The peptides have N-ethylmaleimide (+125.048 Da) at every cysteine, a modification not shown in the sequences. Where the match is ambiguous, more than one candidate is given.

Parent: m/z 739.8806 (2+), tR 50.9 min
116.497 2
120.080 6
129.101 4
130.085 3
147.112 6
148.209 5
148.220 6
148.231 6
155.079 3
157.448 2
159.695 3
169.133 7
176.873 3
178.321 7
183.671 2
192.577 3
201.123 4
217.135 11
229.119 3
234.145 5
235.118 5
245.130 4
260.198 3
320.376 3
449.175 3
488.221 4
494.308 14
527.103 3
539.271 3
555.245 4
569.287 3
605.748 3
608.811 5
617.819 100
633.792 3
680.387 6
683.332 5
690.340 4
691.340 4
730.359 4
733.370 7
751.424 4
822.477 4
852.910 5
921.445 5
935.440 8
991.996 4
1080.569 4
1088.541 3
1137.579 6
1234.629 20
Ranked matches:
* LMPGGSNAAWPHIK - confident, 99%
Modifications: none | Elemental formula: C67H103N19O17S | Explained intensity: 58% | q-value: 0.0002 | Neutral mass: 1477.747 Da | Termini: one end was not made by the enzyme
Explained peaks:
* 617.82 = y12²⁺
* 1234.63 = y12
* 494.31 = y4
* 217.14 = a2
* 1137.58 = y11
* 147.11 = y1
* 680.39 = y5
* 608.81 = y12-H2O²⁺
* 235.12 = int. PH
* 683.33 = y13²⁺
* 129.10 = y1-H2O
* 751.42 = y6
* 245.13 = b2
* 569.29 = y11²⁺
* 260.20 = y2
* 130.09 = y1-NH3

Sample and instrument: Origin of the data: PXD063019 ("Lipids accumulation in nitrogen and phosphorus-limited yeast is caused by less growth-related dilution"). Organisms in this study: Yarrowia lipolytica and Rhodotorula toruloides. Sample details: strain: IFO0880; material: cells; method: label-free data-dependent acquisition, Orbitrap Fusion Lumos. Protein cleavage by trypsin. Which fragmentation method? HCD.